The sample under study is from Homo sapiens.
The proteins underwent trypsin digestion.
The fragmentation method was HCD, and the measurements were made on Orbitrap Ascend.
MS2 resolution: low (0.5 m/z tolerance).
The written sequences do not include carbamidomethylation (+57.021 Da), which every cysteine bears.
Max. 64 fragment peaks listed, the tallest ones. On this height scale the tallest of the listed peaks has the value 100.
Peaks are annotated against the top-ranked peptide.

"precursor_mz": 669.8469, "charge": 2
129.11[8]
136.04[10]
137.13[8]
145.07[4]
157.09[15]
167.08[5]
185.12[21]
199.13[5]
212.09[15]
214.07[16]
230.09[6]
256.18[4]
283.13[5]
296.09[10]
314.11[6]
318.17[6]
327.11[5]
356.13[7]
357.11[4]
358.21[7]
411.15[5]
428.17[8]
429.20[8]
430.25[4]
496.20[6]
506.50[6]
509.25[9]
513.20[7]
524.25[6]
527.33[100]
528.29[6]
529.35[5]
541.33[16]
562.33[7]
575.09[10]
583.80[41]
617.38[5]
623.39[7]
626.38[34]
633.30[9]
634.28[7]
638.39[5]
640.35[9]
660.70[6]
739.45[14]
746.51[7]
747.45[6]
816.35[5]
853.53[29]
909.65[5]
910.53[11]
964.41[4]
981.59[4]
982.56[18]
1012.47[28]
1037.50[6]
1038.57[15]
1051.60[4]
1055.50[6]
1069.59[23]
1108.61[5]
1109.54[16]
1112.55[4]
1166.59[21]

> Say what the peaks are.
y1 +R(+10.01) 185.12
y2 +A 256.18
y4 +SS 430.25
y5 +P 527.33
y6 +V 626.38
y7 +L 739.45
y8 +N 853.53
y9 +E 982.56
y10 +S 1069.59
y11 +P 1166.59
y11++ 583.80
b9 909.65
y1-H2O 167.08
y5-H2O 509.25
y10-H2O 1051.60
a2 145.07
y5 13C 528.29

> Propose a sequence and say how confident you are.
* ATPSENLVPSSAR(+10.01) (prob. 0.99)

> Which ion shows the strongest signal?
Assignment for m/z 527.33: y5, i.e. the last 5 residues (PSSAR), charge 1+.